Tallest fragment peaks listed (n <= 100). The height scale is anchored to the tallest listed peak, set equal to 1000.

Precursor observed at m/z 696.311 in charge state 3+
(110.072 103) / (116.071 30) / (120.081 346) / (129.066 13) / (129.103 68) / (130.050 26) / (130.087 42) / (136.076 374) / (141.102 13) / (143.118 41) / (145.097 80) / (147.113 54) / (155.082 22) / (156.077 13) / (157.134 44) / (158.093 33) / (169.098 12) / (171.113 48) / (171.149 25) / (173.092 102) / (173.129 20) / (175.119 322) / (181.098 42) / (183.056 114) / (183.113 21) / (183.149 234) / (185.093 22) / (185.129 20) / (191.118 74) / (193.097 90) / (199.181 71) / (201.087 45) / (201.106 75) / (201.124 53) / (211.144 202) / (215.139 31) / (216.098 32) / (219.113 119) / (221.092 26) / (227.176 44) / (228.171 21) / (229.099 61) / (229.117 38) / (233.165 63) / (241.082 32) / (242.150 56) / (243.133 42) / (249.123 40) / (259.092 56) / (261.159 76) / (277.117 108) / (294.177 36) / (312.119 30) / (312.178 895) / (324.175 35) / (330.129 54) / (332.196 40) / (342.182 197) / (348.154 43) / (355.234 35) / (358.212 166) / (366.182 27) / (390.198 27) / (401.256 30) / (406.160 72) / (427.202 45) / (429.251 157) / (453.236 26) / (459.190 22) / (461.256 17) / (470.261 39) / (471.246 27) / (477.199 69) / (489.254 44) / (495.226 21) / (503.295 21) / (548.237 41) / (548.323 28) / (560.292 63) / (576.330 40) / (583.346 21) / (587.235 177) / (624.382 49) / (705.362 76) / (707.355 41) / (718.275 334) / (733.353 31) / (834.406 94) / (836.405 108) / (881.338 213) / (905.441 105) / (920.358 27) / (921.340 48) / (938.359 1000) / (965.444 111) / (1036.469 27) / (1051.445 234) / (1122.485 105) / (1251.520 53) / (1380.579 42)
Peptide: MPLFAFEEAIGYMC(+57.02)DHR (99%)
Modifications: carbamidomethylation on C14
Chemical formula: C93H135N23O26S3
Explained intensity: 82%
Neutral mass: 2085.911 Da
Order not fixed by the main ion series: M1-P2
Peak annotations: 175.119 (y1) | 312.178 (y2) | 427.202 (y3) | 587.235 (y4) | 718.275 (y5) | 881.338 (y6) | 938.359 (y7) | 1051.445 (y8) | 1122.485 (y9) | 1251.520 (y10) | 1380.579 (y11) | 229.099 (b2) | 342.182 (b3) | 489.254 (b4) | 560.292 (b5) | 707.355 (b6) | 836.405 (b7) | 965.444 (b8) | 1036.469 (b9) | 158.093 (y1-NH3) | 920.358 (y7-H2O) | 921.340 (y7-NH3) | 324.175 (b3-H2O) | 471.246 (b4-H2O) | 201.106 (a2) | 461.256 (a4) | 143.118 (int(IG-CO)) | 157.134 (int(AI-CO)) | 171.113 (int(IG)) | 173.092 (int(EA-CO)) | 183.149 (int(PL-CO)) | 185.129 (int(AI)) | 191.118 (int(FA-CO)) | 193.097 (int(GY-CO)) | 201.087 (int(EA)) | 211.144 (int(PL)) | 219.113 (int(FA)) | 221.092 (int(GY)) | 233.165 (int(LF-CO)) | 241.082 (int(EE-H2O)) | 242.150 (int(AIG)) | 249.123 (int(FE-CO)) | 259.092 (int(EE)) | 261.159 (int(LF)) | 277.117 (int(FE)) | 312.119 (int(EEA-H2O)) | 330.129 (int(EEA)) | 332.196 (int(LFA)) | 348.154 (int(AFE)) | 358.212 (int(PLF)) | 366.182 (int(FAF)) | 406.160 (int(FEE)) | 429.251 (int(PLFA)) | 477.199 (int(AFEE)) | 495.226 (int(FAFE)) | 705.362 (int(PLFAFE)) | 110.072 (imm(H)) | 120.081 (imm(F)) | 136.076 (imm(Y))

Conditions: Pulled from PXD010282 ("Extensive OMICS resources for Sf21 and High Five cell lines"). The study covers Spodoptera frugiperda and Trichoplusia ni. The peptides come from proteins digested with trypsin. Peaks come from MaxQuant's processed lists, in which most multiply charged fragments are given as 1+.